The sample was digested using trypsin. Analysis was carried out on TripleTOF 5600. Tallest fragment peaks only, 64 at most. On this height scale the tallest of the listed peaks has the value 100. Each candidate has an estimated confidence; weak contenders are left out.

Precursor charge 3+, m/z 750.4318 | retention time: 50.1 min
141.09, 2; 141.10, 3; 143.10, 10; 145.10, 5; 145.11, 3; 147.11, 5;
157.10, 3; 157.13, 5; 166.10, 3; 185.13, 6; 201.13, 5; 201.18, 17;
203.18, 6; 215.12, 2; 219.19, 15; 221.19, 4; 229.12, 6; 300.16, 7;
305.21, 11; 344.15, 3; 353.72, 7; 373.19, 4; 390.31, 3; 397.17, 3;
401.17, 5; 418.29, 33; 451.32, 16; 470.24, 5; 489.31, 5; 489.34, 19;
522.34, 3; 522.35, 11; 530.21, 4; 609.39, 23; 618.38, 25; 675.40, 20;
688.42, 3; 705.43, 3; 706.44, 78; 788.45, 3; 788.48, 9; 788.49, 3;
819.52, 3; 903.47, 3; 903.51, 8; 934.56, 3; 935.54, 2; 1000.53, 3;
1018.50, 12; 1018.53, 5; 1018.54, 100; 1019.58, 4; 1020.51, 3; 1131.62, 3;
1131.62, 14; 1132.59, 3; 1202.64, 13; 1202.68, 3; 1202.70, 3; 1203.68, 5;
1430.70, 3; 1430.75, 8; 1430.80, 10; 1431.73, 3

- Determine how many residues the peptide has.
  Length: 16 residues.

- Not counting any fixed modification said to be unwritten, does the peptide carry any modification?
  Yes. Modification(s): an iTRAQ 8-plex tag on the N-terminus and an iTRAQ 8-plex tag on K16.

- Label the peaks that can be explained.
  157.13 [int LA-CO], 185.13 [int LA], 300.16 [int EGL], 305.21 [whole tag], 344.15 [int LDD], 353.72 [y4++], 390.31 [a1+], 418.29 [b1+], 451.32 [y1+], 489.34 [b2+], 522.35 [y2+], 609.39 [y3+], 618.38 [b3+], 675.40 [b4+], 688.42 [y4-H2O+], 706.44 [y4+], 788.48 [b5+], 819.52 [y5+], 903.51 [b6+], 934.56 [y6+], 1000.53 [b7-H2O+], 1018.54 [b7+], 1131.62 [b8+], 1202.64 [b9+], 1430.75 [b11+]

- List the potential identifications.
  1. [iTRAQ8plex]-LAEGLDDLALDIPSAK[iTRAQ8plex] (confidence 99%)

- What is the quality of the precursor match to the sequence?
  Compared with the calculated m/z (750.4331), the error amounts to -1.8 ppm.

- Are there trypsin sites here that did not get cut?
  No.

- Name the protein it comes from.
  MI domain-containing protein (Ahy_B01g054119, A0A445ATC1), residues 368 to 383 (not unique: other genes encoding it, 1).

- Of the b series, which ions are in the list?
  b1, b2, b3, b4, b5, b6, b7, b8, b9 and b11.